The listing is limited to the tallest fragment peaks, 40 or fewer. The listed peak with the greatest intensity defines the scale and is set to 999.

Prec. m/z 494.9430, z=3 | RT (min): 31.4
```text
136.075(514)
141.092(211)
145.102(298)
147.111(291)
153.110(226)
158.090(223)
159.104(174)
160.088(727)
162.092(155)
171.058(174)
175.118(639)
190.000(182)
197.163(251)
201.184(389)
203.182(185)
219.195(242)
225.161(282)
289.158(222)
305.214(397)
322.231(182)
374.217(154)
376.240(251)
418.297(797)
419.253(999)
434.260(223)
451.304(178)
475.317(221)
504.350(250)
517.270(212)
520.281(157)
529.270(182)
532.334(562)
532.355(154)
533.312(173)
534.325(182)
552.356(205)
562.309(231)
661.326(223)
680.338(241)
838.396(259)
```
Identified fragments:
175.118  y1
517.270  y5
680.338  y6
838.396  y8
419.253  b1
532.334  b2
158.090  y1-NH3
504.350  a2
136.075  immonium Y
Peptide: (itraq8)-NLLSAYGEVGR 99%
Modified residues: an iTRAQ 8-plex tag on the N-terminus | Formula: C58[13C]7H107N18[15N]O20 | Theoretical neutral mass: 1481.8145 Da | Explained intensity: 33% | Bond coverage: 6 of 10 | Observed mass: 1481.807 Da | Order taken from the database: S4-A5, G7-G10

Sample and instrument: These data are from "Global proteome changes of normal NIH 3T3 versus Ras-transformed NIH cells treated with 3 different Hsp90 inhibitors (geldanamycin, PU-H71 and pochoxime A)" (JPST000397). In terms of species, the sample is from Mus musculus. Sample conditions: material: cultured fibroblast cells; time: 24 h treatment; medium: DMEM with 10% fetal bovine serum; mixed in run: normal NIH-3T3 and Ras-transformed NIH-3T3 cells treated with vehicle (DMSO), geldanamycin, PU-H71 or pochoxime A. Protease for the digest: trypsin. Instrument for these spectra: TripleTOF 5600.